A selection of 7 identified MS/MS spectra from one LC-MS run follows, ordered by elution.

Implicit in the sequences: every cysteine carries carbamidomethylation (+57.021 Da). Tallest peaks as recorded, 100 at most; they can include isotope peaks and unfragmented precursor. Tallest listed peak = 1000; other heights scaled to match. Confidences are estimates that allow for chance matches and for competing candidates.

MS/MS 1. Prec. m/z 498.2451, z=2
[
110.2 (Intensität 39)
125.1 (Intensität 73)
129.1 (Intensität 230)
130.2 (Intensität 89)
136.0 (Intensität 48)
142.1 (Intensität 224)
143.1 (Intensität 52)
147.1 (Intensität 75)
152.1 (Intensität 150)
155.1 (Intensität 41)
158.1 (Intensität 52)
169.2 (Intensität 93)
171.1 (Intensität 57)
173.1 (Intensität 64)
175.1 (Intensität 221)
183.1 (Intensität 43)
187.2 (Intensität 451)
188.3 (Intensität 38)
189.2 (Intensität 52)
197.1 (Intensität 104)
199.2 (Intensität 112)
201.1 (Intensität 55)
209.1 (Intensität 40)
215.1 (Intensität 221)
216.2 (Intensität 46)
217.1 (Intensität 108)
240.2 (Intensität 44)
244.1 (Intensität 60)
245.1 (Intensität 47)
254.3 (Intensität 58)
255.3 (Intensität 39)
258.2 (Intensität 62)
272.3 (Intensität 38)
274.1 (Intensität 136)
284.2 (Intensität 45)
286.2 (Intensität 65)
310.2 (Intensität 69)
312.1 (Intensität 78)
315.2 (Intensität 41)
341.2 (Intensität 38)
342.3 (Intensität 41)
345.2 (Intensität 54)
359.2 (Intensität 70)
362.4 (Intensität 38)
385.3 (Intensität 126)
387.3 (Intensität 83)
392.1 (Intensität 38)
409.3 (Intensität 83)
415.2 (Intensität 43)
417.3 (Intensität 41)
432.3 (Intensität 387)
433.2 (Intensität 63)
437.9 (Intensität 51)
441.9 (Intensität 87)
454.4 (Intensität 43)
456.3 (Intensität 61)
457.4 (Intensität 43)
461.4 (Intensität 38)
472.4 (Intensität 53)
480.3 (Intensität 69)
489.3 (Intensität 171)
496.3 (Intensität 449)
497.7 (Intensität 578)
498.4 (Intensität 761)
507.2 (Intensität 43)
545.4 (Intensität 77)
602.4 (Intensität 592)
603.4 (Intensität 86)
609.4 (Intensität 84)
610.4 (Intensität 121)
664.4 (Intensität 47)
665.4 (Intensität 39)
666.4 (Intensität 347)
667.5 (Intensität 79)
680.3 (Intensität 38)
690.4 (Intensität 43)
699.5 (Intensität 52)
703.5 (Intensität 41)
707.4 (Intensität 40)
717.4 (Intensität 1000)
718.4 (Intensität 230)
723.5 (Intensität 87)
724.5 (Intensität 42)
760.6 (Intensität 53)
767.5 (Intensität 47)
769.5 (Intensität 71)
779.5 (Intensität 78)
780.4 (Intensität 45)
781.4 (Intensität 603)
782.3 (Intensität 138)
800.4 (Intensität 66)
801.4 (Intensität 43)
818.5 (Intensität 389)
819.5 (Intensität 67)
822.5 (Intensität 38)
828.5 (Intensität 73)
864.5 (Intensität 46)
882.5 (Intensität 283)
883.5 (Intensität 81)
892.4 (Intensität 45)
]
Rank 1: LTDGLSSM[+15.9949]R
Probability: 99%
Competing matches: none in contention
Calculated mass: 994.4753 Da | Error: +0.3 ppm
Fragment assignments:
175.1  y1
409.3  y3
609.4  y5
666.4  y6
781.4  y7
882.5  y8
441.9  y8^2
215.1  b2
387.3  b4
158.1  y1-NH3
864.5  y8-H2O
197.1  b2-H2O
187.2  a2
489.3  precursor-H2O^2
667.5  y6 M+1
782.3  y7 M+1
883.5  y8 M+1

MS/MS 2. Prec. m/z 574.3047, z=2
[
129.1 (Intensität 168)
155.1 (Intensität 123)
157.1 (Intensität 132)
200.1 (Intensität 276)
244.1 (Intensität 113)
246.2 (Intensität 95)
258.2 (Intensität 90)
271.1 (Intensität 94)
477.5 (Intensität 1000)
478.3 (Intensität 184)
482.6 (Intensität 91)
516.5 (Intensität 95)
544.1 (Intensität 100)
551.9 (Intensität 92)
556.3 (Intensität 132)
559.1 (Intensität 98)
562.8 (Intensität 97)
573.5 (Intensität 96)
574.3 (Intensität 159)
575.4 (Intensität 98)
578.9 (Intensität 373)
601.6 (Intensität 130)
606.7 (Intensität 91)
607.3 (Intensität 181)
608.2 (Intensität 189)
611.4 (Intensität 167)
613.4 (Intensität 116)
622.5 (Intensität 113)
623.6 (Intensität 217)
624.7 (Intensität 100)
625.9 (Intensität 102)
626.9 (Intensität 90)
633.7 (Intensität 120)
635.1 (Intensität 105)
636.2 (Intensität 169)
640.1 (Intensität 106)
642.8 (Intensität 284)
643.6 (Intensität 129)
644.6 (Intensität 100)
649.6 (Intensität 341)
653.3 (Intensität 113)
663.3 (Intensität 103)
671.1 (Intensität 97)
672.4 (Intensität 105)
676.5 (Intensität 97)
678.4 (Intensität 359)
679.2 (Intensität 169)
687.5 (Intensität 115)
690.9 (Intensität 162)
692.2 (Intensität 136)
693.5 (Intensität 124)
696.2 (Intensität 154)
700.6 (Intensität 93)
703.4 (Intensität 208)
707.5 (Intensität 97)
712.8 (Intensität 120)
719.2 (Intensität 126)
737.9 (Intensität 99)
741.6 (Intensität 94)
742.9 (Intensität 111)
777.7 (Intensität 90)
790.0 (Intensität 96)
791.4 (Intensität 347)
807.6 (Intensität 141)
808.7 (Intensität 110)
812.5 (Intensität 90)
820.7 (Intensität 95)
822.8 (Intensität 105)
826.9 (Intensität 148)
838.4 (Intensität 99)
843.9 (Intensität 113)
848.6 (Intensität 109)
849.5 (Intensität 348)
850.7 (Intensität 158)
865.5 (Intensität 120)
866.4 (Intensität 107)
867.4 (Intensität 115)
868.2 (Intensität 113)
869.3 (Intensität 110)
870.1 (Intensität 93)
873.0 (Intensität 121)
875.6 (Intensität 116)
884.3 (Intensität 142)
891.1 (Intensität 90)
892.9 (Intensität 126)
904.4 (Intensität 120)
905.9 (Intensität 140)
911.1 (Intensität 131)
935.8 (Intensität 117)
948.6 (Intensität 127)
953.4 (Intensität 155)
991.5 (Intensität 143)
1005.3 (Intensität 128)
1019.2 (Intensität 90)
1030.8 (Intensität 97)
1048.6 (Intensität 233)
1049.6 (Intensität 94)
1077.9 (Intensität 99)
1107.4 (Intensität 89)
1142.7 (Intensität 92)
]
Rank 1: VGSLIAEAMEK
Probability: 90%
Competing matches: none in contention
Calculated mass: 1146.5955 Da | Error: -0.5 ppm
Fragment assignments:
478.3  y4
607.3  y5
678.4  y6
791.4  y7
1048.6  y10
157.1  b2
244.1  b3
258.2  y2-H2O
129.1  a2 or y1-H2O
1049.6  y10 M+1

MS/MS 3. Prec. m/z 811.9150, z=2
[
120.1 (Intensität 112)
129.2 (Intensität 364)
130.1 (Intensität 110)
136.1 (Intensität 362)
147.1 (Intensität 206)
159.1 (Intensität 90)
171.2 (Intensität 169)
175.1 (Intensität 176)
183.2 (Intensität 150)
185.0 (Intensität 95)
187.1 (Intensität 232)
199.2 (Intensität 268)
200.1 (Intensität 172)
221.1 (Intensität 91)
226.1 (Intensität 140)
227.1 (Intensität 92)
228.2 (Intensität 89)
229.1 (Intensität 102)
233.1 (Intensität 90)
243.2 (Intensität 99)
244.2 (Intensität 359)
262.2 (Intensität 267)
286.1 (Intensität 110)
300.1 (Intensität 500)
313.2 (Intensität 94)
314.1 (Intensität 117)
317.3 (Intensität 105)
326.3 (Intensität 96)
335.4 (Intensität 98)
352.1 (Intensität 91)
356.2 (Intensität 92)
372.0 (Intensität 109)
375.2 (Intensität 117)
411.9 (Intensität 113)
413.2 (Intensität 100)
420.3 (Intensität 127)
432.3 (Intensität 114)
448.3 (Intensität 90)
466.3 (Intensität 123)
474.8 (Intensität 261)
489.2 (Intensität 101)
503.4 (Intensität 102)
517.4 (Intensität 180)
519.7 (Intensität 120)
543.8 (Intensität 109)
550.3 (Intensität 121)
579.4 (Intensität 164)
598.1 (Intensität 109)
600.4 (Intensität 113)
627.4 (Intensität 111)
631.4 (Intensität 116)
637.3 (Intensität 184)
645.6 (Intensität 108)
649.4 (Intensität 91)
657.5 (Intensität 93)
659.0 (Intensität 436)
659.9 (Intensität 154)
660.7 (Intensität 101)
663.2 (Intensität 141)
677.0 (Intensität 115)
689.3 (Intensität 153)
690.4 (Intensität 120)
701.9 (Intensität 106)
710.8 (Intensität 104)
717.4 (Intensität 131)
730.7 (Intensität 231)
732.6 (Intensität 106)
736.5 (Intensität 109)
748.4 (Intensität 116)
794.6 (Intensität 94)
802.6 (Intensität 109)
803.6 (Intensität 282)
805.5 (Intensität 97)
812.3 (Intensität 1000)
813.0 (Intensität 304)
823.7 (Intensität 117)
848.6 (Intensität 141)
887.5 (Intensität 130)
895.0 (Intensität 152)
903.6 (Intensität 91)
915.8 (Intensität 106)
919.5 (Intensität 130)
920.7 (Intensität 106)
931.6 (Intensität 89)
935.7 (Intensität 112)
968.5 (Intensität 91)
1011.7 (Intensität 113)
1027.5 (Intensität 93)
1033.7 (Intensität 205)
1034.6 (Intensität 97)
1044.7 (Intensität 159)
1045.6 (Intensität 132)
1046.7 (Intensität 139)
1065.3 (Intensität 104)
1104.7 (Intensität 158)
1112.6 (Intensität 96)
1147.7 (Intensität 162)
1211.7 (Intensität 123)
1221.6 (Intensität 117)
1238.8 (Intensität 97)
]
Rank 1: YGMNLNQIADKIDK
Probability: 99%
Competing matches: none in contention
Calculated mass: 1621.8134 Da | Error: +1.3 ppm
Fragment assignments:
147.1  y1
262.2  y2
375.2  y3
503.4  y4
689.3  y6
802.6  y7
1044.7  y9
730.7  y13^2
221.1  b2
352.1  b3
466.3  b4
129.2  y1-H2O
600.4  y5-H2O
448.3  b4-H2O
579.4  b5 or y10^2
1045.6  y9 M+1

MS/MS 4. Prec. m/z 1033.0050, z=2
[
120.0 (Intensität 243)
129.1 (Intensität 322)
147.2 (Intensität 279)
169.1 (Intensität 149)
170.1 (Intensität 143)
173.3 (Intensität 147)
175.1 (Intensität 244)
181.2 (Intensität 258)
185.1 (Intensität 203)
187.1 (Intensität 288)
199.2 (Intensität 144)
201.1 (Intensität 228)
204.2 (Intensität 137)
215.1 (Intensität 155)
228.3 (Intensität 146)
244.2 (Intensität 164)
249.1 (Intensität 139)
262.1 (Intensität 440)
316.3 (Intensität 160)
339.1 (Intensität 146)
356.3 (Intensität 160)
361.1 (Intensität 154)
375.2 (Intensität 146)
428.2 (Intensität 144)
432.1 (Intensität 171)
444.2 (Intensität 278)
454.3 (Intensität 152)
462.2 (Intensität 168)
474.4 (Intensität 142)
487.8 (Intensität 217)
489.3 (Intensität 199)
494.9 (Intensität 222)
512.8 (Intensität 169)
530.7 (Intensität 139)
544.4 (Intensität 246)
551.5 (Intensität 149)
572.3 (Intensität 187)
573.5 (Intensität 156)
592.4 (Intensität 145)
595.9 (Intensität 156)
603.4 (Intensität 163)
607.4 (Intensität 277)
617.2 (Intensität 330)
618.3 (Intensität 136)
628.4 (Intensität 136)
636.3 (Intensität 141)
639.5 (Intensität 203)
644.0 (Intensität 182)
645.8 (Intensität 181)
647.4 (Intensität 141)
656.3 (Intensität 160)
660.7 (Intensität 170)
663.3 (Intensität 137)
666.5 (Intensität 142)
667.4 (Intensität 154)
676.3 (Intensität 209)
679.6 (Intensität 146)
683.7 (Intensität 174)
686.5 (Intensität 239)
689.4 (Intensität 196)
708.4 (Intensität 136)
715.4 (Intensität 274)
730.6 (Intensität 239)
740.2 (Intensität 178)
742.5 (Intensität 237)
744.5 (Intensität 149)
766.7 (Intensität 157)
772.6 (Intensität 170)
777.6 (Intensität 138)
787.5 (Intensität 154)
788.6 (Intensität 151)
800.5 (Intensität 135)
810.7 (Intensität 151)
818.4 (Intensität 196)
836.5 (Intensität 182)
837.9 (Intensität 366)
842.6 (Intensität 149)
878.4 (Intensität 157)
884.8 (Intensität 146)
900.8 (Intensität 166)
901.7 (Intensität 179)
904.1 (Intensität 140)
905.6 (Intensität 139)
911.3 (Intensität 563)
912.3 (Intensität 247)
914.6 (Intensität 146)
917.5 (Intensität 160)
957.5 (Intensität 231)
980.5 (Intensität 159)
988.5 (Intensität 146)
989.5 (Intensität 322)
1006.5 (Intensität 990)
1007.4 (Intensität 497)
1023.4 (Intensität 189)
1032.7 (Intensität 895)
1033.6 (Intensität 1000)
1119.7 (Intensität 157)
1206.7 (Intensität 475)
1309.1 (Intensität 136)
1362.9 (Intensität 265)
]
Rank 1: NM[+15.9949]LSQLGVSIPSNTNMNTK
Probability: 99%
Competing matches: none in contention
Calculated mass: 2063.9980 Da | Error: -1.2 ppm
Fragment assignments:
147.2  y1
607.4  y5
708.4  y6
1006.5  y9
1119.7  y10
1206.7  y11
262.1  b2
375.2  b3
462.2  b4
129.1  y1-H2O
988.5  y9-H2O
989.5  y9-NH3
444.2  b4-H2O
572.3  b5-H2O
742.5  b7-H2O
1007.4  y9 M+1

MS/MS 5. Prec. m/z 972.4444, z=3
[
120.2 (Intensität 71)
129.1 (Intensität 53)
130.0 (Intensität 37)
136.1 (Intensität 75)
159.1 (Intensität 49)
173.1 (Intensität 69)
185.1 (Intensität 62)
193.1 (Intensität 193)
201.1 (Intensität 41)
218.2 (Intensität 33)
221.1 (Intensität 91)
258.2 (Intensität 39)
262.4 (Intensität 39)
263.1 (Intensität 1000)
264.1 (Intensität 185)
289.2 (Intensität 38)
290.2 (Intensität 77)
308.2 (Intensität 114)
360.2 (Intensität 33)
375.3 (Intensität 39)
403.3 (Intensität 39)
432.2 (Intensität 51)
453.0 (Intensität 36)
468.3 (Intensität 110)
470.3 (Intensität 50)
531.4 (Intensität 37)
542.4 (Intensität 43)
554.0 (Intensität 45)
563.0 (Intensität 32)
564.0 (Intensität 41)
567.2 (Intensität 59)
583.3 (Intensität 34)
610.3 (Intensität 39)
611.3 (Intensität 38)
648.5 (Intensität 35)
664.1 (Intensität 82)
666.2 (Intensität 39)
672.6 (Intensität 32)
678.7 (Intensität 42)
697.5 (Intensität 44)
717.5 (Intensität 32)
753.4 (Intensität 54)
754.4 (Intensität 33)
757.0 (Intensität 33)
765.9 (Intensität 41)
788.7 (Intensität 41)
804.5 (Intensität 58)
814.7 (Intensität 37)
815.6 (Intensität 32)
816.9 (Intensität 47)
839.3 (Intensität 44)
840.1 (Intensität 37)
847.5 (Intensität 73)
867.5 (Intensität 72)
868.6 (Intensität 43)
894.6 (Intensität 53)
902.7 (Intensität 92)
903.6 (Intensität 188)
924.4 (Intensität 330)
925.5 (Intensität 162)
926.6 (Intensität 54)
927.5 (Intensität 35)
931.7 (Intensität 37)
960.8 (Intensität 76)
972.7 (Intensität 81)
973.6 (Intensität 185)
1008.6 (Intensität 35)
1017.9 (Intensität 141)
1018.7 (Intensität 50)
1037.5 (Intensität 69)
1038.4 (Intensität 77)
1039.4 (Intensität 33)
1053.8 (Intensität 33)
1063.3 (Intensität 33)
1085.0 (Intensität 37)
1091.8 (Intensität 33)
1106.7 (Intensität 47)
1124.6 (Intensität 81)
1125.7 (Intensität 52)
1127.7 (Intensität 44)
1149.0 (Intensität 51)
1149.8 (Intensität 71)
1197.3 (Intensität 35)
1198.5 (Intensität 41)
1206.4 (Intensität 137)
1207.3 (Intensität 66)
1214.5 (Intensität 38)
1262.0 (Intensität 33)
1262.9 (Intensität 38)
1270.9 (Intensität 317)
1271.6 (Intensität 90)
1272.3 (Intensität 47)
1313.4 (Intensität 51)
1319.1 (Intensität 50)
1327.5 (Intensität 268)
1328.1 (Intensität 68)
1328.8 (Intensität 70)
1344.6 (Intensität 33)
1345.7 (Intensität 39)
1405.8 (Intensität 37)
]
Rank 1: IETHESNKDLTHSPSEIDFDDEIPF
Probability: 99%
Competing matches: none in contention
Calculated mass: 2914.3145 Da | Error: -1.1 ppm
Fragment assignments:
263.1  y2
931.7  y16^2
610.3  b5
1405.8  b12
903.6  b16^2
1017.9  b18^2
1206.4  b21^2
1270.9  b22^2
1327.5  b23^2
120.2  imm(F)

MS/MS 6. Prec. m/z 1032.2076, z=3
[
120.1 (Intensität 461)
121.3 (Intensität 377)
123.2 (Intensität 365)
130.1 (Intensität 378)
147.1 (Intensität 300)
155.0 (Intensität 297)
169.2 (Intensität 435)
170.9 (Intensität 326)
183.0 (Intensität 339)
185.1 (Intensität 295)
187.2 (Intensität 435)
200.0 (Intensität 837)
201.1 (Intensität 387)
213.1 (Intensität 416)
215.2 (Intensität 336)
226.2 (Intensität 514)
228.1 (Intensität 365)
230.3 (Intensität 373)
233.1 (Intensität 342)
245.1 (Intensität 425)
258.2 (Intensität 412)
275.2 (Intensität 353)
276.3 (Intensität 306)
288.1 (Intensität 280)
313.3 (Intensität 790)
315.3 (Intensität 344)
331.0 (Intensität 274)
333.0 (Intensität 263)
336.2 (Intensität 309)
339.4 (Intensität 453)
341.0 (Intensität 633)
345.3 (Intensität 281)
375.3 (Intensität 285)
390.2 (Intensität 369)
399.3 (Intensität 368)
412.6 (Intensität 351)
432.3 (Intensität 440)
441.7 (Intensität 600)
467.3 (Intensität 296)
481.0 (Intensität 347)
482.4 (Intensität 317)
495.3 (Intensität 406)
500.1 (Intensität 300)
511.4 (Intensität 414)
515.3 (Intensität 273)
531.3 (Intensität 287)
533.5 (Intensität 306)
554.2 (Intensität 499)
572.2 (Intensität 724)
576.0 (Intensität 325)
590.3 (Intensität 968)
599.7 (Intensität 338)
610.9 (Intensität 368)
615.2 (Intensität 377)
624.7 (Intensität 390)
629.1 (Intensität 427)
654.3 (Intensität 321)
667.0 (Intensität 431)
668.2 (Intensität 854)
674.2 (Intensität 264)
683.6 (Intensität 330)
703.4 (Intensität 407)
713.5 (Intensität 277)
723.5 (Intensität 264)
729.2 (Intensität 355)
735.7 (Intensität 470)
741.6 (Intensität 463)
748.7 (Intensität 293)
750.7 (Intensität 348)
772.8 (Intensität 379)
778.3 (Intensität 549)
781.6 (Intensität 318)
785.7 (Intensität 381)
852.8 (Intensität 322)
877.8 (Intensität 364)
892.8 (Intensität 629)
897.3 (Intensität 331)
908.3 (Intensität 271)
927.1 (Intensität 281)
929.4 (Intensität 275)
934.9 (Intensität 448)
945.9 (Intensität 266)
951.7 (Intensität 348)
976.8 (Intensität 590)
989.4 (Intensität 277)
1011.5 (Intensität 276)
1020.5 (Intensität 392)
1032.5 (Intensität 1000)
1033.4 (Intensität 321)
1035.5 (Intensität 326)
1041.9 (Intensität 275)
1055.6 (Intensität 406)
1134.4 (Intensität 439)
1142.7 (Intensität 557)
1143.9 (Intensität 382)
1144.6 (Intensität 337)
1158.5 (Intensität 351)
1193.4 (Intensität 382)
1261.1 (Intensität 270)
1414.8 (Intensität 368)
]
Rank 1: VVNINISDLSPQITWGTNPDQVISIDQK
Probability: 90%
Competing matches: none in contention
Calculated mass: 3093.5982 Da | Error: +0.9 ppm
Fragment assignments:
147.1  y1
275.2  y2
390.2  y3
590.3  y5
703.4  y6
1142.7  y10
1414.8  y13
908.3  y16^2
1020.5  y18^2
313.3  b3
1055.6  b10
1011.5  y18-H2O^2
723.5  b7-NH3

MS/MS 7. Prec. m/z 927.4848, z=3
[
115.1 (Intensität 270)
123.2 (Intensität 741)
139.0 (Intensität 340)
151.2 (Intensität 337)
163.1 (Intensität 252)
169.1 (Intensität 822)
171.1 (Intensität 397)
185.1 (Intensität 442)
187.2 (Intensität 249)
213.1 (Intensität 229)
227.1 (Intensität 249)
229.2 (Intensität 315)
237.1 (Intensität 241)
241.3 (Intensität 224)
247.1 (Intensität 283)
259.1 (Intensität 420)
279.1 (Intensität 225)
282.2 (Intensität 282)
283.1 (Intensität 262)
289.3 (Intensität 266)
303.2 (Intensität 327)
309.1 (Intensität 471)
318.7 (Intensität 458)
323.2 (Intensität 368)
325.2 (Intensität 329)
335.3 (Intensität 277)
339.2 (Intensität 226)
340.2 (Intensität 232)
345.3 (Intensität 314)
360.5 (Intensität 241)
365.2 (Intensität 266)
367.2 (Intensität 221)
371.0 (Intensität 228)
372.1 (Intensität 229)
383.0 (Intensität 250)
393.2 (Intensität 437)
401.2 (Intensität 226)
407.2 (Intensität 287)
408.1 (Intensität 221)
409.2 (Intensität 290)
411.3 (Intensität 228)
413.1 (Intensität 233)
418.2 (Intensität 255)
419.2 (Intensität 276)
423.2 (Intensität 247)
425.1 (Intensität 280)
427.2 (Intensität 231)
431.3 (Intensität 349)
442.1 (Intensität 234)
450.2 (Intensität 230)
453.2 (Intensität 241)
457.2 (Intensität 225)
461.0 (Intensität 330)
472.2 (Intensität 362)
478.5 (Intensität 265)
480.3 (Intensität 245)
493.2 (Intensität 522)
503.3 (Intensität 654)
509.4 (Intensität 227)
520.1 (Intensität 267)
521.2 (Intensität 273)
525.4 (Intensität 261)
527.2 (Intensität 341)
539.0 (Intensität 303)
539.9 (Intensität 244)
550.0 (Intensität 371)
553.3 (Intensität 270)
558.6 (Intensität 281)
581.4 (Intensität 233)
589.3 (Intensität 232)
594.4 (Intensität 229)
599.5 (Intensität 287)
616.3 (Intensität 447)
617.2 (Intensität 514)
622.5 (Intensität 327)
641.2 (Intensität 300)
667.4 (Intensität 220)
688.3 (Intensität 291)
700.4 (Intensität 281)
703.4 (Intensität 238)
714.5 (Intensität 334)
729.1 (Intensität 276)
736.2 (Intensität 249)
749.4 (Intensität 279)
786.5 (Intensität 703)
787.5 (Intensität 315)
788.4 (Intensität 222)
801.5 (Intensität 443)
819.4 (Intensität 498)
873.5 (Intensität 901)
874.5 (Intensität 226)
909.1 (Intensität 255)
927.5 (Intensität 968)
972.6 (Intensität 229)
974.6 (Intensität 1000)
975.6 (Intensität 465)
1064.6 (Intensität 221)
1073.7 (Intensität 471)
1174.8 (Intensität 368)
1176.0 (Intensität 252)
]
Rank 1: VGDYTVAIGNPYGLGETVTSGIISALGR
Probability: 90%
Competing matches: none in contention
Calculated mass: 2779.4392 Da | Error: -2.4 ppm
Fragment assignments:
345.3  y3
503.3  y5
616.3  y6
786.5  y8
873.5  y9
974.6  y10
1073.7  y11
1174.8  y12
819.4  b8
407.2  a4
787.5  y8 M+1
874.5  y9 M+1
975.6  y10 M+1

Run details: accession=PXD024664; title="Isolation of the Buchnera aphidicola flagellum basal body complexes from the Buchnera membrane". Sampled organism(s): Buchnera aphidicola str. APS (Acyrthosiphon pisum). Sample conditions: strain: APS (symbiont of Acyrthosiphon pisum); material: Buchnera cells isolated from pea aphids; host: Acyrthosiphon pisum line LSR1, 4th instar. Digestion was done with trypsin. MS instrument: Orbitrap Fusion. Fragments were measured at unit resolution, so match them within 0.5 m/z.